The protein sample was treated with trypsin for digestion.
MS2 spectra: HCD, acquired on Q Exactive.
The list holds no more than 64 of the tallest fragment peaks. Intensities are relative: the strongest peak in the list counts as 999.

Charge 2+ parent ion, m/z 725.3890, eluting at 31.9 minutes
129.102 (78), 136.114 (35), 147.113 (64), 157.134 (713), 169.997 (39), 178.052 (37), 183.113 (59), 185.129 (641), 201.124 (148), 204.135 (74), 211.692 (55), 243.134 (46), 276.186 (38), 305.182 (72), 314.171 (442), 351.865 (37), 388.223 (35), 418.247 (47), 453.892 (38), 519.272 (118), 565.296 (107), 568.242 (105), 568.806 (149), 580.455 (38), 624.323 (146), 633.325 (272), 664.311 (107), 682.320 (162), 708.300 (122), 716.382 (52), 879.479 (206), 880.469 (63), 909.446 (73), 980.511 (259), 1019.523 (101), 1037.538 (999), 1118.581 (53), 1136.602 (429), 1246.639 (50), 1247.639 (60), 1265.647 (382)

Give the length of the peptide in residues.
The peptide has 14 residues.

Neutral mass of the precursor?
With 1.00728 as the proton mass, (m/z − 1.00728) × 2 = 1448.763 Da.

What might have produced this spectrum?
AIEVGTGTRPYTGK (confidence 99%)

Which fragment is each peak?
{"y1": 147.113, "y2": 204.135, "y3": 305.182, "y5": 565.296, "y8": 879.479, "y9": 980.511, "y10": 1037.538, "y10^2": 519.272, "y11": 1136.602, "y11^2": 568.806, "y12": 1265.647, "y12^2": 633.325, "b2": 185.129, "b3": 314.171, "b12": 1246.639, "y1-18": 129.102, "y10-18": 1019.523, "y11-18": 1118.581, "y12-18": 1247.639, "y12-18^2": 624.323, "a2": 157.134, "prec-18^2": 716.382, "internal-IE": 243.134}

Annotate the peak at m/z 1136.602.
The signal at m/z 1136.602 corresponds to y11, namely the last 11 residues (VGTGTRPYTGK), charge 1+.

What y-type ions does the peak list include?
y1, y2, y3, y5, y8, y9, y10, y11 and y12.

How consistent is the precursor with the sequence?
The theoretical m/z is 725.3884, which gives an error of +0.8 ppm.

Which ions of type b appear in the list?
b2, b3 and b12.